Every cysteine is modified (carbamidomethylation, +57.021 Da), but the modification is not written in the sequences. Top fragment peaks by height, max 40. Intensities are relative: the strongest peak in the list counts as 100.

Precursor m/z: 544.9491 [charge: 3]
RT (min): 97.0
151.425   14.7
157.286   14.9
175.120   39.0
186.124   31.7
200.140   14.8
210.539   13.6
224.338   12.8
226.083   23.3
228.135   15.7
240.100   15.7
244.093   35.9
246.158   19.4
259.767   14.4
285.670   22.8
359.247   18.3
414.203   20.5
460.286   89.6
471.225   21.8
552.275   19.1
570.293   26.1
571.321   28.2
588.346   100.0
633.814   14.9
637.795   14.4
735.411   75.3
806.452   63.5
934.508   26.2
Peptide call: ENINVEQAFQTIAR (secure)
Modified residues: none | Chemical formula: C70H113N21O24 | Theoretical neutral mass: 1631.8267 Da | Precursor mass error: -0.8 ppm | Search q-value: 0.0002 | Residues whose order the peaks leave open: E1-N2, I3-N4
Annotation:
mz,ion
175.12,y1
200.14,int. NI-CO
226.08,b2-H2O
228.14,int. NI
244.09,b2
246.16,y2
285.67,y5-H2O++
359.25,y3
460.29,y4
471.23,b4
552.28,b5-H2O
570.29,b5
571.32,y5-NH3
588.35,y5
735.41,y6
806.45,y7
934.51,y8

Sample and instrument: Organisms in this study: Ramazzottius varieornatus and Hypsibius exemplaris. Conditions of this sample: material: storage cells; treatment: starved 48 h. Protein cleavage by trypsin. Acquisition details: instrument Orbitrap Exploris 480, fragmentation HCD.